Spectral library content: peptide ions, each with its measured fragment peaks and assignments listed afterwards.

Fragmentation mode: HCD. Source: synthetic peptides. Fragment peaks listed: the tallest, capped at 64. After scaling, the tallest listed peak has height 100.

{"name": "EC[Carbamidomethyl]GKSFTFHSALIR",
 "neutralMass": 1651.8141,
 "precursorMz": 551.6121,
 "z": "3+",
 "mz": [110.072,120.081,129.066,129.102,133.042,136.076,141.103,147.076,147.113,169.097,175.119,186.124,249.123,256.128,258.145,272.069,279.138,290.082,339.705,348.711,422.245,472.324,495.207,502.925,508.599,509.596,513.252,524.304,524.738,530.926,532.595,532.936,533.271,533.744,533.926,534.250,538.736,539.606,540.601,542.304,543.288,545.276,545.609,547.737,559.356,580.813,582.257,589.820,608.789,669.329,673.374,682.378,688.310,688.826,696.421,718.435,762.397,763.391,846.488,921.393,933.519,939.397,957.433,1004.553],
 "int": [8.8,6.9,2.7,10.7,2.2,2.5,2.9,1.8,2.9,5.2,4.7,3.3,1.8,1.9,1.9,2.4,6.2,3.4,2.4,10.9,2.1,6.6,5.5,2.2,8.5,2.2,2.8,4.4,2.4,3.9,2.9,3.8,4.2,2.0,1.8,2.4,3.7,18.3,3.6,11.1,3.3,1.9,100.0,2.6,27.6,2.1,1.8,10.0,2.0,1.8,1.9,17.0,2.1,3.3,8.5,3.6,2.3,2.1,2.7,1.9,8.4,2.8,1.9,2.6],
 "ion": ["imm(H)","imm(F)","","","imm(C(cam))","","","","","","y1","GK internal","FT internal","","","b2-H2O","","b2","y6-H2O++","y6++","y7++","y4","","","y13+++","","","","","","","","","","","","b9-H2O++","","","","","","precursor-H2O+++","b9++","y5","y10-H2O++","b10-H2O++","y10++","","","y12-H2O++","y12++","","","y6","","y13++","","","","","b8-H2O","",""]}
ID confidence: 99%